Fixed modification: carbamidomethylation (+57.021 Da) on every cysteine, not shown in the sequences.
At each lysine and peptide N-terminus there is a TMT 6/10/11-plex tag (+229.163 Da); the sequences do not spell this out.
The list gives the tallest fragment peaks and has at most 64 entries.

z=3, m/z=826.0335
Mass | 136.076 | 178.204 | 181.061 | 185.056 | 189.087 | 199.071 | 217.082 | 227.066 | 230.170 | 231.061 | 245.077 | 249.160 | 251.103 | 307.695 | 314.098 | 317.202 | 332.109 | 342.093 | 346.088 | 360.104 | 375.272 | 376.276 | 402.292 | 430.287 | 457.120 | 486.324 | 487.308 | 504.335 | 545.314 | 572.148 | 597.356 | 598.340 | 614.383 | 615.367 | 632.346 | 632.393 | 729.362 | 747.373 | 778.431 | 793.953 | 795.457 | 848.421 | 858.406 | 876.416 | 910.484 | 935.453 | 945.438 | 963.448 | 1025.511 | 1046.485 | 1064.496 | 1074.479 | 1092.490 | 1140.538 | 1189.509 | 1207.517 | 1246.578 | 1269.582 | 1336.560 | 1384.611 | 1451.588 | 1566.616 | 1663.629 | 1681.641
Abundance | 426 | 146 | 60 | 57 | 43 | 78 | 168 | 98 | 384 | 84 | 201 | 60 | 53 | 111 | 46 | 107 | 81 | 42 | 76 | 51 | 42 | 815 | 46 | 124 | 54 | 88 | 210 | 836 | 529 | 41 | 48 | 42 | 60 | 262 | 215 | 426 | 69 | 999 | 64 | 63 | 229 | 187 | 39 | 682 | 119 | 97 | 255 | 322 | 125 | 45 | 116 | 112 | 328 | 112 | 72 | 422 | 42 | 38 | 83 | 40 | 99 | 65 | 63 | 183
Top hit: SLDSDESEDEDDDYQQK [99%]
Modified residues: only the fixed ones; Chemical formula: C95[13C]8H156N22[15N]2O46; Theoretical neutral mass: 2475.0815 Da; Precursor mass error: -1.1 ppm; Species: Mus musculus; Precursor neutral mass: 2475.079 Da
Fragment assignments:
136.076,imm(Y)
189.087,internal-ES-CO
199.071,internal-ES-H2O
217.082,internal-ES
227.066,internal-DE-H2O
230.170,whole tag
231.061,internal-DD
245.077,internal-DE
314.098,internal-SDE-H2O
317.202,b1
332.109,internal-SDE
342.093,internal-DED-H2O
346.088,internal-DDD
360.104,internal-DED
376.276,y1
402.292,a2
430.287,b2
486.324,y2-H2O
487.308,y2-NH3
504.335,y2
545.314,b3
614.383,y3-H2O
615.367,y3-NH3
632.346,b4
632.393,y3
729.362,b5-H2O
747.373,b5
778.431,y4-NH3
795.457,y4
848.421,a6
858.406,b6-H2O
876.416,b6
910.484,y5
935.453,a7
945.438,b7-H2O
963.448,b7
1025.511,y6
1064.496,a8
1074.479,b8-H2O
1092.490,b8
1140.538,y7
1189.509,b9-H2O
1207.517,b9
1269.582,y8
1336.560,b10
1384.611,y9
1451.588,b11
1566.616,b12
1663.629,b13-H2O
1681.641,b13

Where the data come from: Species of origin: Mus musculus. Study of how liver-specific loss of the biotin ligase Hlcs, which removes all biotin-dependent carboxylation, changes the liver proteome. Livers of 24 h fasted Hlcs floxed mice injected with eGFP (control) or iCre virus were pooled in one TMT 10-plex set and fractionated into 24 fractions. Conditions of this sample: run type: fraction series; material: liver; genotype: Hlcs floxed; time: 24 h fasted; tmt mix: eGFP-injected control and iCre-injected Hlcs liver knockout; fraction: 1. Proteolysis was carried out with trypsin. How were the spectra acquired? On Orbitrap Fusion Lumos, using HCD.